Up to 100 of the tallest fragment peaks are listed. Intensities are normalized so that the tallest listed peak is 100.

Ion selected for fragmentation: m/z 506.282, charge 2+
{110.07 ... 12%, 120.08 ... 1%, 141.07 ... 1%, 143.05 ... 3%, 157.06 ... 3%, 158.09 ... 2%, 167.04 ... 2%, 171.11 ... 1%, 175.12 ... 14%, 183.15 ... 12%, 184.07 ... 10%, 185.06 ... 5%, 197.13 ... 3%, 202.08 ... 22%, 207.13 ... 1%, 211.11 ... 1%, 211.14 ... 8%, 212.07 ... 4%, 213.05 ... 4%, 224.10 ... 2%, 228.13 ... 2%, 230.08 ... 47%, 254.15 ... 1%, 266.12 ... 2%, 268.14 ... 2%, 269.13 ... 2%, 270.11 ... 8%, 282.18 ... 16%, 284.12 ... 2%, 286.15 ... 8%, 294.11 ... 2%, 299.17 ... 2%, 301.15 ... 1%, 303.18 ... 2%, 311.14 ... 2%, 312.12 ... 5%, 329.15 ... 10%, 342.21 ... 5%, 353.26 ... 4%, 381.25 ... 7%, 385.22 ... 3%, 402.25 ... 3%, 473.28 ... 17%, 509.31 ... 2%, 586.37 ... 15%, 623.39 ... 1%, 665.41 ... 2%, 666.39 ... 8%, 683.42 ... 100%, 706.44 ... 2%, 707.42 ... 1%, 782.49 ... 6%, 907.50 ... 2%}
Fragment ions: 175.12 = y1+ +R | 303.18 = y2+ +Q | 402.25 = y3+ +V | 473.28 = y4+ +A | 586.37 = y5+ +L | 683.42 = y6+ +P | 342.21 = y6++ | 782.49 = y7+ +V | 230.08 = b2+ +ND | 329.15 = b3+ +V | 158.09 = y1-NH3+ | 286.15 = y2-NH3+ | 385.22 = y3-NH3+ | 666.39 = y6-NH3+ | 212.07 = b2-H2O+ | 213.05 = b2-NH3+ | 311.14 = b3-H2O+ | 312.12 = b3-NH3+ | 202.08 = a2+ | 301.15 = a3+ | 171.11 = internal AV | 183.15 = internal PL-CO | 197.13 = internal VP | 211.14 = internal PL | 228.13 = internal VQ | 282.18 = internal PLA | 299.17 = internal AVQ | 381.25 = internal VPLA | 509.31 = internal PLAVQ
Potential peptides:
#1 NDVPLAVQR - 0.99
PTMs: none; Monoisotopic mass: 1010.5509 Da; Cleavages seen: 7 of 8; Neutral mass: 1010.549 Da

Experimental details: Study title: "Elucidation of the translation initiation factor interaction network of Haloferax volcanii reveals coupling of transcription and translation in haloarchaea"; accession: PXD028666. The sample was sourced from Haloferax volcanii. Nickel-chelating Sepharose affinity eluates dialyzed, trypsin digested, C18 desalted; nanoLC on 50 cm C18 column, Orbitrap Velos Pro, data-dependent CID or HCD MS/MS; Proteome Discoverer SEQUEST search. The sample: material: cytoplasmic extract, nickel affinity eluate; extract: His6-tag co-affinity isolation, tryptic digest. Enzyme used for proteolysis: trypsin. Precursors were fragmented using HCD; instrument: LTQ Orbitrap Velos.